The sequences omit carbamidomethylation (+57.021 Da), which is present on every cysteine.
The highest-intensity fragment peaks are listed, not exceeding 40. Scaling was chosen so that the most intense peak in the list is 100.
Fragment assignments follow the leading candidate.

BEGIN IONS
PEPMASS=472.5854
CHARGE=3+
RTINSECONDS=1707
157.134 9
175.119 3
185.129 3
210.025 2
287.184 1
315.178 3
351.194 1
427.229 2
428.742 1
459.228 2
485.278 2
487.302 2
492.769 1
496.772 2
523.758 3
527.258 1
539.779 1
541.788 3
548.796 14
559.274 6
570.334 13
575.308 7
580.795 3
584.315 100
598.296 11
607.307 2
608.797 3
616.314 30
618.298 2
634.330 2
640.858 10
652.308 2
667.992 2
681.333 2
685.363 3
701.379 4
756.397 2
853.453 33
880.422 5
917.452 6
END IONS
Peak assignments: 157.134 -> a2 | 175.119 -> y1 | 185.129 -> b2 | 315.178 -> int(ASR) | 427.229 -> y8-CH4SO^2 | 459.228 -> y8^2 | 487.302 -> y4 | 548.796 -> y10-CH4SO^2 | 570.334 -> y5-CH4SO | 580.795 -> y10^2 | 584.315 -> y11-CH4SO^2 | 607.307 -> y11-H2O^2 | 616.314 -> y11^2 | 634.330 -> y5 | 685.363 -> y6-CH4SO | 756.397 -> y7-CH4SO | 853.453 -> y8-CH4SO | 917.452 -> y8
Potential peptides:
1) ALASRPADM(ox)AQLR	very high
Calculated mass: 1414.7351 Da
Precursor error: -0.5 ppm
Species: Chlamydomonas reinhardtii
Neutral mass: 1414.734 Da
Order taken from the database: A1-L2, S4-R5, P6-D8, A10-L12

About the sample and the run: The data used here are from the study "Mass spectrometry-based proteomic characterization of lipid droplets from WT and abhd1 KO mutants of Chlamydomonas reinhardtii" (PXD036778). The sample originates from Chlamydomonas reinhardtii. Experimental condition: material: isolated lipid droplets; treatment: nitrogen starvation; genotype: abhd1-2 knockout. The protein sample was treated with trypsin for digestion. For these measurements the instrument was Q Exactive HF.